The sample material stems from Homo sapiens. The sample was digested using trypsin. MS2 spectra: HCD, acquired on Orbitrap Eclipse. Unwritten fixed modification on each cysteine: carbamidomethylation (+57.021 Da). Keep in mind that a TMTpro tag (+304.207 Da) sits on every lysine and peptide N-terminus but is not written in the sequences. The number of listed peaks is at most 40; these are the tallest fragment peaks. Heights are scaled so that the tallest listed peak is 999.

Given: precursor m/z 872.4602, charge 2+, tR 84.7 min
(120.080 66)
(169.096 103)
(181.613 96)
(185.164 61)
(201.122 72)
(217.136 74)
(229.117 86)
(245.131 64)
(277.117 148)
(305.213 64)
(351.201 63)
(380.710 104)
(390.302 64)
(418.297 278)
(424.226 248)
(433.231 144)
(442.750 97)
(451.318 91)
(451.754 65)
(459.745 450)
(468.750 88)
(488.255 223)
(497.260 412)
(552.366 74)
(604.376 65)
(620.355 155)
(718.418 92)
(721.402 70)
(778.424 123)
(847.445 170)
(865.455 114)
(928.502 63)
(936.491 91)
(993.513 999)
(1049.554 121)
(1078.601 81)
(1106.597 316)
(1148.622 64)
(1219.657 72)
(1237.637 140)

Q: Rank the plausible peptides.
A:
1. ISDTGSAGLMLVEF (99%)

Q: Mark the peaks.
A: 418.297 -> b_1, 620.355 -> b_3, 721.402 -> b_4, 778.424 -> b_5, 865.455 -> b_6, 936.491 -> b_7, 993.513 -> b_8, 1106.597 -> b_9, 1237.637 -> b_10, 277.117 -> y_2-H2O, 847.445 -> b_6-H2O, 390.302 -> a_1, 1078.601 -> a_9, 201.122 -> VE-CO internal, 217.136 -> LM-CO internal, 229.117 -> VE internal, 245.131 -> LM internal, 120.080 -> imm(F), 305.213 -> cleaved tag

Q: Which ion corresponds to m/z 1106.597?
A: m/z 1106.597, ion b_9, the first 9 residues (ISDTGSAGL), charge 1+.

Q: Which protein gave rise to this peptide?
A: Protein disulfide-isomerase A3 (PDIA3, P30101), residues 39 to 52.

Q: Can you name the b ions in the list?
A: b1, b3, b4, b5, b6, b7, b8, b9 and b10.

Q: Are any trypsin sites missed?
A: No.